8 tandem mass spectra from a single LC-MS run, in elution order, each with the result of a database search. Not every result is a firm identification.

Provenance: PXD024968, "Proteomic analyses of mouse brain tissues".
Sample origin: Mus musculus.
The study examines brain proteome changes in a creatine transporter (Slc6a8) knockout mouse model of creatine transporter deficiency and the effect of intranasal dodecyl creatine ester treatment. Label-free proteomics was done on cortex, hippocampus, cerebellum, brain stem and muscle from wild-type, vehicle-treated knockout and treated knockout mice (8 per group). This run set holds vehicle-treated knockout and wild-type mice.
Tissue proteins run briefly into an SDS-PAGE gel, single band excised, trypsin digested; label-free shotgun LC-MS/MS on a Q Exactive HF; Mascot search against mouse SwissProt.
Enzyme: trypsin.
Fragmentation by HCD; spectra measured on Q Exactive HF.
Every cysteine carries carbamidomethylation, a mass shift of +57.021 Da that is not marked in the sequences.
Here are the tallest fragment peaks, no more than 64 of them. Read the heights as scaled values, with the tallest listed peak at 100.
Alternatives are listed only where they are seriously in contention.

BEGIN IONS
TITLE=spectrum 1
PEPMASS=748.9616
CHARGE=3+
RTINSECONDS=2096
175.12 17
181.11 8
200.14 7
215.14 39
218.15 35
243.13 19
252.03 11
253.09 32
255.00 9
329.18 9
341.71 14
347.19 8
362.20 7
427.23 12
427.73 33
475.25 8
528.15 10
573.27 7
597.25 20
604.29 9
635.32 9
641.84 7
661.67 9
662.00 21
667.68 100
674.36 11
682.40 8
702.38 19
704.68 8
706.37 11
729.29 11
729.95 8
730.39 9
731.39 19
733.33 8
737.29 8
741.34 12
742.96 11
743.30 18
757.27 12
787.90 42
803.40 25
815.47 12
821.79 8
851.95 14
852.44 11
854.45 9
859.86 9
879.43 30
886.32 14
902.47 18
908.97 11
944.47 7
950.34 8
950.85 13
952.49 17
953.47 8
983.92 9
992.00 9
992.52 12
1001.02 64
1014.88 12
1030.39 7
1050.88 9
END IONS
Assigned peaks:
m/z 200.14: y2-H2O
m/z 218.15: y2
m/z 253.09: b2
m/z 329.18: y3-H2O
m/z 347.19: y3
m/z 475.25: y4
m/z 528.15: b4
m/z 604.29: y5
m/z 733.33: y6
m/z 737.29: y11-H2O++
m/z 742.96: prec-H2O+++
m/z 743.30: prec-NH3+++
Putative peptide: HDCDLLREQYEEEQEAK with an iron(III) ion in place of three protons (+52.911 Da); the site is not settled, probability 0.40; something else, probability 0.60

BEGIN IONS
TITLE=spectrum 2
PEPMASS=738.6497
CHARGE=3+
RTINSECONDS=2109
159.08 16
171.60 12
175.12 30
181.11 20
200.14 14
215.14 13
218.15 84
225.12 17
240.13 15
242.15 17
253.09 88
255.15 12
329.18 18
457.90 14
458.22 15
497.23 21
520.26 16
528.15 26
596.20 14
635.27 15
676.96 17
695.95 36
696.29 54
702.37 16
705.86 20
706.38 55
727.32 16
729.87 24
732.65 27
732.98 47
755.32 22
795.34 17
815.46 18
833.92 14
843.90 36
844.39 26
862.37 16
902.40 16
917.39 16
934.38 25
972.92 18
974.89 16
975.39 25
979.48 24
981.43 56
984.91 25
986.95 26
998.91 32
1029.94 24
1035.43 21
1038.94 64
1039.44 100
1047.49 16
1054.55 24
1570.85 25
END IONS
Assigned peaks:
m/z 200.14: y2-H2O
m/z 218.15: y2
m/z 253.09: b2
m/z 497.23: y4
m/z 528.15: b4
m/z 732.65: prec-H2O+++
m/z 732.98: prec-NH3+++
m/z 755.32: y6
m/z 843.90: y13++
m/z 972.92: y15-NH3++
m/z 981.43: y15++
m/z 998.91: b15++
m/z 1029.94: y16-H2O++
m/z 1038.94: y16++
m/z 1039.44: y16++ M+1
Putative peptide: HDCDLLREQYEEEQEAK with a sodium ion in place of a proton (+21.982 Da) (unlocalised), probability 0.40; something else, probability 0.60

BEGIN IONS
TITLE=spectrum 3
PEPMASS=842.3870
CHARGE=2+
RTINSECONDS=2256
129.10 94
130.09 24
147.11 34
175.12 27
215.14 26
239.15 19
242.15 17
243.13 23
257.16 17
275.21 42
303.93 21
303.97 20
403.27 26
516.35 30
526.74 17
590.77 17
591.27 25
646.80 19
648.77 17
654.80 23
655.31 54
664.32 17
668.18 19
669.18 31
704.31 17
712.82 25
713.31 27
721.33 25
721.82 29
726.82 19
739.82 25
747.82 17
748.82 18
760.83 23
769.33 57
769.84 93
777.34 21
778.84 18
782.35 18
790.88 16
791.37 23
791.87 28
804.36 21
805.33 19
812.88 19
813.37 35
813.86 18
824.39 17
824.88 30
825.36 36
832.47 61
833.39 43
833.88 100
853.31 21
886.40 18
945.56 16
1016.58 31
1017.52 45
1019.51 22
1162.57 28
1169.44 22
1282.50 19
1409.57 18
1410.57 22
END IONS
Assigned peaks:
m/z 129.10: y1-H2O
m/z 130.09: y1-NH3
m/z 147.11: y1
m/z 215.14: a2
m/z 242.15: int. ALG
m/z 243.13: b2
m/z 275.21: y2
m/z 403.27: y3
m/z 516.35: y4
m/z 668.18: b5
m/z 712.82: y12-NH3++
m/z 721.33: y12++
m/z 760.83: b13-NH3++
m/z 769.33: b13++
m/z 769.84: b13++ M+1
m/z 777.34: y13-NH3++
m/z 832.47: y7
m/z 833.39: prec-H2O++
m/z 833.88: prec-NH3++
m/z 945.56: y8
m/z 1016.58: y9
m/z 1409.57: b12
m/z 1410.57: b12 M+1
Putative peptide: IEDEQALGMQLQKK + an iron(III) ion in place of three protons (+52.911 Da) (site open), probability 0.90

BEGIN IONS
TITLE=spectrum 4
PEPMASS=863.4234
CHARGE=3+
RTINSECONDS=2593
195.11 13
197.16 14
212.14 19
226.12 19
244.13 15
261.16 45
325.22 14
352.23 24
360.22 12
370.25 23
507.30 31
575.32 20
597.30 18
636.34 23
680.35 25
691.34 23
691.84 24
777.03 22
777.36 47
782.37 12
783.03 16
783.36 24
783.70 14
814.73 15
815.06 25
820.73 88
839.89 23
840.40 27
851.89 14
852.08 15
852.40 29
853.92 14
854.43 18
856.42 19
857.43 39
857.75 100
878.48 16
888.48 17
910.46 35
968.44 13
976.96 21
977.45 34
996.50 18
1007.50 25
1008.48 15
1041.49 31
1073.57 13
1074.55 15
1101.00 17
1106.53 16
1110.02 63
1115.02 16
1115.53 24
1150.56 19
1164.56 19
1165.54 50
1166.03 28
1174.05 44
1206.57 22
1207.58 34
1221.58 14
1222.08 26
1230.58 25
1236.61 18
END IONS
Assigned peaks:
m/z 244.13: y2-NH3
m/z 261.16: y2
m/z 352.23: b3-H2O
m/z 360.22: y3
m/z 370.25: b3
m/z 507.30: b4
m/z 575.32: y5
m/z 636.34: b5
m/z 691.34: y12++
m/z 691.84: y12++ M+1
m/z 782.37: y14-H2O++
m/z 783.03: y20+++
m/z 820.73: y21+++
m/z 857.43: prec-H2O+++
m/z 857.75: prec-NH3+++
m/z 878.48: b7
m/z 888.48: y8
m/z 968.44: y17-NH3++
m/z 976.96: y17++
m/z 1007.50: b8
m/z 1041.49: y18++
m/z 1074.55: y10
m/z 1101.00: y19-H2O++
m/z 1110.02: y19++
m/z 1115.02: b19++
m/z 1115.53: b19++ M+1
m/z 1164.56: b20++
m/z 1165.54: y20-NH3++
m/z 1174.05: y20++
m/z 1207.58: b10
m/z 1221.58: b21++
m/z 1222.08: y21-NH3++
m/z 1230.58: y21++
Putative peptide: KIQHELEEAEERADIAESQVNK, carrying a sodium ion in place of a proton (+21.982 Da) at an undetermined site, probability 0.45; KLQHELEEAEERADIAESQVNK with a sodium ion in place of a proton (+21.982 Da); the site is not settled, probability 0.45
I/L variants: identical fragment masses.

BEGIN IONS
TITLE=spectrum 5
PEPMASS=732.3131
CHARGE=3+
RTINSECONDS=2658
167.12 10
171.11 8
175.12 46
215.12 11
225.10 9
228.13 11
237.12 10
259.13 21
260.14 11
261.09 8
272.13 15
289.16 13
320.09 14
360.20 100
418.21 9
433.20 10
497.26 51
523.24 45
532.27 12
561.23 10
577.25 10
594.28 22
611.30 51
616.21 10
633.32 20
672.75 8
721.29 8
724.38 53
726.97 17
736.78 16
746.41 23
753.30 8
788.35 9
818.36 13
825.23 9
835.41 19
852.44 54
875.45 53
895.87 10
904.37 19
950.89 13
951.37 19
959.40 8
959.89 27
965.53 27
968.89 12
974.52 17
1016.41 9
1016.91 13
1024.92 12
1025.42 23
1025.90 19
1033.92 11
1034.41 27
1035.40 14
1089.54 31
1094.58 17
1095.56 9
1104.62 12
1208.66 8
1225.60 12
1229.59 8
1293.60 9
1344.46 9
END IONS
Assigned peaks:
m/z 175.12: y1
m/z 228.13: int. LN
m/z 260.14: b2
m/z 261.09: int. ME
m/z 272.13: y2-NH3
m/z 289.16: y2
m/z 360.20: y3
m/z 418.21: y7-NH3++
m/z 497.26: y4
m/z 561.23: b5
m/z 594.28: y5-NH3
m/z 611.30: y5
m/z 724.38: y6
m/z 788.35: b7
m/z 835.41: y7-NH3
m/z 852.44: y7
m/z 959.40: y16-H2O++
m/z 959.89: y16-NH3++
m/z 965.53: y8
m/z 1024.92: y17-H2O++
m/z 1025.42: y17-H2O++ M+1
m/z 1033.92: y17++
m/z 1094.58: y9
m/z 1225.60: y10
Putative peptide: KMEGDLNEMEIQLNHANR plus an iron(III) ion in place of three protons (+52.911 Da), site not determined, probability 0.90

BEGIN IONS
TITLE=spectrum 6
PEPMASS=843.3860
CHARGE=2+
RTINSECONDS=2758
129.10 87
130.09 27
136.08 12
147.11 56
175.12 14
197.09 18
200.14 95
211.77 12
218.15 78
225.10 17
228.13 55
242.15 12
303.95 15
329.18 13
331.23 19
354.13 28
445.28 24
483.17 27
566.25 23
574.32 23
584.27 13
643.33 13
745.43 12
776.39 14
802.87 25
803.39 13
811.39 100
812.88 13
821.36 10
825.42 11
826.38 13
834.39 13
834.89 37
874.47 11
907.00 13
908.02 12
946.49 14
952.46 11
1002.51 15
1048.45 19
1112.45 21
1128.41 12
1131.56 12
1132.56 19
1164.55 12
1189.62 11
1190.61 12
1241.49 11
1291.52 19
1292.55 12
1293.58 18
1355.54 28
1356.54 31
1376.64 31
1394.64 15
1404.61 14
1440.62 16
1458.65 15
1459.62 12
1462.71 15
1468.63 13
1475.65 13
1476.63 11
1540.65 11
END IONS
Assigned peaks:
m/z 129.10: y1-H2O
m/z 130.09: y1-NH3
m/z 147.11: y1
m/z 200.14: a2
m/z 218.15: y2
m/z 228.13: b2
m/z 242.15: int. AGL
m/z 329.18: b3
m/z 331.23: y3
m/z 445.28: y4
m/z 574.32: y5
m/z 811.39: prec-CH4SO++
m/z 834.39: prec-H2O++
m/z 1048.45: b10-CH4SO
m/z 1112.45: b10
m/z 1164.55: y11-CH4SO
m/z 1241.49: b11
m/z 1355.54: b12
m/z 1356.54: b12 M+1
m/z 1394.64: y13-CH4SO
m/z 1440.62: y13-H2O
m/z 1458.65: y13
m/z 1468.63: b13
m/z 1475.65: b14-CH4SO
Putative peptide: NLTEEM(ox)AGLDENIAK, carrying a sodium ion in place of a proton (+21.982 Da) at an undetermined site, probability 0.90

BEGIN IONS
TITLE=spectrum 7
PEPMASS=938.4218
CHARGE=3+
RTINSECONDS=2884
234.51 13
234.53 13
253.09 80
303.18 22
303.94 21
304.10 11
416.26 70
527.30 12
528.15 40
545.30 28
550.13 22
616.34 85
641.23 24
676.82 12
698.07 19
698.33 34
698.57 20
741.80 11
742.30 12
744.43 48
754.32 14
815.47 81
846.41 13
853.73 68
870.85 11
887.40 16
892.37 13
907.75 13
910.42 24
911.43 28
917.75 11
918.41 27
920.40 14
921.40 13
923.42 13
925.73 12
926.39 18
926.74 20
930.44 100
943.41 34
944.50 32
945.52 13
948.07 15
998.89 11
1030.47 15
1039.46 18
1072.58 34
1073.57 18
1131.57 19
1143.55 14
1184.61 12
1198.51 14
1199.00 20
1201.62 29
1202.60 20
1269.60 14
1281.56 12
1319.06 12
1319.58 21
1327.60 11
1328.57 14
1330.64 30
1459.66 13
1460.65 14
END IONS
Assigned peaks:
m/z 253.09: b2
m/z 303.18: y2
m/z 416.26: y3
m/z 527.30: y4-H2O
m/z 528.15: b4
m/z 545.30: y4
m/z 616.34: y5
m/z 641.23: b5
m/z 742.30: b11++
m/z 744.43: y6
m/z 754.32: b6
m/z 815.47: y7
m/z 910.42: b7
m/z 943.41: y15-H2O++
m/z 944.50: y8
m/z 1030.47: y16++
m/z 1039.46: b8
m/z 1072.58: y9
m/z 1143.55: y18++
m/z 1184.61: y10-NH3
m/z 1201.62: y10
m/z 1330.64: y11
Putative peptide: HDCDLLREQYEEEQEAKAELQR, carrying an aluminium ion in place of three protons (+23.958 Da) at an undetermined site, probability 0.90

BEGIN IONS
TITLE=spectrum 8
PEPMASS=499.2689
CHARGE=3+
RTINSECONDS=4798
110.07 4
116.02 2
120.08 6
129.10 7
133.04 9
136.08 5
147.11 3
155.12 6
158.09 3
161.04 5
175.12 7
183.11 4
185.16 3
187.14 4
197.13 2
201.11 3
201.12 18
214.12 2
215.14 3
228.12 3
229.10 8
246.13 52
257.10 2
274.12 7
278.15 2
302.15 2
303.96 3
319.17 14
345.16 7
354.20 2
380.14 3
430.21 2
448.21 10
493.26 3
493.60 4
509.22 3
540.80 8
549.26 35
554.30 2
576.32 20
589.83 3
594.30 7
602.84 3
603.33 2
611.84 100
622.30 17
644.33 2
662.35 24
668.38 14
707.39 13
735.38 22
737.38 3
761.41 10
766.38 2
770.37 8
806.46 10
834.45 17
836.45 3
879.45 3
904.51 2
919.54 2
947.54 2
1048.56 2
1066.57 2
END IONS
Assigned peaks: nothing assigned
Putative peptide: no peptide assigned